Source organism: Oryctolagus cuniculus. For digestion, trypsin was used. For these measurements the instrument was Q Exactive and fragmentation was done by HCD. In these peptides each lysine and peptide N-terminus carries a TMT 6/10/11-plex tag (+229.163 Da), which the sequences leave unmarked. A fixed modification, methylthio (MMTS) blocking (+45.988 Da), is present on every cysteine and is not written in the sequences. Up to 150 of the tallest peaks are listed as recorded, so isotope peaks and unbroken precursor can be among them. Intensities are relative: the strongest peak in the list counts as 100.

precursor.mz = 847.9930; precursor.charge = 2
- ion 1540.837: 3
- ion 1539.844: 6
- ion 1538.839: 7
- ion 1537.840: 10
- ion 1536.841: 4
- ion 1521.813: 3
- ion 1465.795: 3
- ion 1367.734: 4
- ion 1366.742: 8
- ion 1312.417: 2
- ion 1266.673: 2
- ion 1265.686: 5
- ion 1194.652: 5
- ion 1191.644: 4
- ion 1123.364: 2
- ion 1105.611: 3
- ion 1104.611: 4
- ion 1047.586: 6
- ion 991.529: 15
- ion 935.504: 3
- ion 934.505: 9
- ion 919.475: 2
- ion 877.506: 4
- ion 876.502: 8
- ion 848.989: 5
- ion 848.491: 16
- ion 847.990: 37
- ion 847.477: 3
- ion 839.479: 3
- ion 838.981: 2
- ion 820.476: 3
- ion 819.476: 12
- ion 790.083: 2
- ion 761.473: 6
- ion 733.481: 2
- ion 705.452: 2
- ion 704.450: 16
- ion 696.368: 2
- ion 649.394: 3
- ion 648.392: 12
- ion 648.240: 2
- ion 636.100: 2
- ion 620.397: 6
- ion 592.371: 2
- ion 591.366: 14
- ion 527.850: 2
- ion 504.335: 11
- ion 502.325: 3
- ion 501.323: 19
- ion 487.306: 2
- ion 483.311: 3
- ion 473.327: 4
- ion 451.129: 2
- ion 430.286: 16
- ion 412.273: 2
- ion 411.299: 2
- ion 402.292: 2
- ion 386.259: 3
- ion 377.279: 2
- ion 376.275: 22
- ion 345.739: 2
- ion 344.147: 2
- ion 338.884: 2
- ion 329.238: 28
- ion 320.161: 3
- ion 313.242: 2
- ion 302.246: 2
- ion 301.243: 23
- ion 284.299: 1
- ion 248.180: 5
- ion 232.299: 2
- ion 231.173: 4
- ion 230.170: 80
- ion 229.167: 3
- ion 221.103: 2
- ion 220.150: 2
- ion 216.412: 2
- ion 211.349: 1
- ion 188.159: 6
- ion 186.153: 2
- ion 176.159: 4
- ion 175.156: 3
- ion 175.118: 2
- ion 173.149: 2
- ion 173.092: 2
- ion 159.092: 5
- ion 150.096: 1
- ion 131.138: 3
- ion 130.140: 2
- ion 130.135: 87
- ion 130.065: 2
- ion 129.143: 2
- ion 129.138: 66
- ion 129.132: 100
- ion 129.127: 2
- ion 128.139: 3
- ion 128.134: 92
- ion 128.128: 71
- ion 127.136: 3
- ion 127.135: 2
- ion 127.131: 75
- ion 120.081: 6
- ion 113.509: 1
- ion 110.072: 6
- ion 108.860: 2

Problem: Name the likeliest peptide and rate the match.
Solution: VTAFLDDLSQK
How sure: 99%

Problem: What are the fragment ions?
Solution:
mz,ion
129.132,reporter
128.134,reporter
130.135,reporter
230.170,tag ion
127.131,reporter
128.128,reporter
129.138,reporter
847.990,precursor++
329.238,b1
301.243,a1
376.275,y1
501.323,b3
848.491,precursor++ isotope
704.450,y4
430.286,b2
991.529,b7
591.366,y3
648.392,b4
819.476,y5
504.335,y2
934.505,y6
1366.742,y10
876.502,b6
620.397,a4
120.081,immonium F
1047.586,y7
761.473,b5
848.989,precursor++ 2nd isotope
1265.686,y9
1194.652,y8
473.327,a3
1104.611,b8
231.173,tag ion isotope
1191.644,b9
877.506,b6 isotope
1367.734,y10 isotope
320.161,int. TAF
935.504,y6 isotope
502.325,b3 isotope
649.394,b4 isotope
127.136,reporter
820.476,y5 isotope
131.138,reporter
483.311,b3-H2O
128.139,reporter
1105.611,b8 isotope
839.479,precursor-NH3++
487.306,y2-NH3
705.452,y4 isotope
129.127,reporter
402.292,a2
733.481,a5
377.279,y1 isotope
302.246,a1 isotope
592.371,y3 isotope
838.981,precursor-H2O++
129.143,reporter
412.273,b2-H2O
127.135,reporter
130.140,reporter
173.092,int. TA
344.147,int. LDD

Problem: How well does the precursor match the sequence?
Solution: With a calculated m/z of 847.9901, the error comes to +3.4 ppm.